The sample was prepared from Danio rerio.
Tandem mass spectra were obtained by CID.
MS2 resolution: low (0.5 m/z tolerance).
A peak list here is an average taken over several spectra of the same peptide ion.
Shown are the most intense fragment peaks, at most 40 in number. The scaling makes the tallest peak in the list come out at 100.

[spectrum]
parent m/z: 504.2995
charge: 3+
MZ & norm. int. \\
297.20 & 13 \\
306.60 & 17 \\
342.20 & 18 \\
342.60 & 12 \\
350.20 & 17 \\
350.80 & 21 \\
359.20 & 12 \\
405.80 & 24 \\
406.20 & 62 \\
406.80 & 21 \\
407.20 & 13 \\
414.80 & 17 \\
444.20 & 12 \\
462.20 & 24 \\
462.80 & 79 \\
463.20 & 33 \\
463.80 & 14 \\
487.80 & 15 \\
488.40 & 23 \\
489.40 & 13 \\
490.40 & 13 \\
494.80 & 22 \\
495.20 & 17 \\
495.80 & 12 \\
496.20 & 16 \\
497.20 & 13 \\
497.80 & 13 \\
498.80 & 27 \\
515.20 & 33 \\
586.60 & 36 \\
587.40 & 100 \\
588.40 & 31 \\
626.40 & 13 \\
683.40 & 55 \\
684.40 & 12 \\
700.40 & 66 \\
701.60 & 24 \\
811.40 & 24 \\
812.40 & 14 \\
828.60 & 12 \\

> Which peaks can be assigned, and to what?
{"y3": 359.20, "y4": 488.40, "y5": 587.40, "y6": 700.40, "y6++": 350.80, "y7": 828.60, "y7++": 414.80, "y9++": 498.80, "b4": 444.20, "b5": 515.20, "b8": 811.40, "b8++": 406.20, "b9++": 462.80, "b7++ or y3-NH3": 342.20, "b12++ or y12-H2O++": 626.40, "y5 isotope": 588.40, "y6 isotope": 701.60, "b8 isotope": 812.40}

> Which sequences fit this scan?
{"KISDAPAQIVEVLK": 0.99}

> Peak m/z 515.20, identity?
The peak at m/z 515.20 is b5: the first 5 residues (KISDA), charge 1+.

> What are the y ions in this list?
y3, y4, y5, y6, y7 and y9.

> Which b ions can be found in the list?
b4, b5, b8 and b9.

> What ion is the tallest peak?
It is y5 at m/z 587.40: the last 5 residues (VEVLK), charge 1+.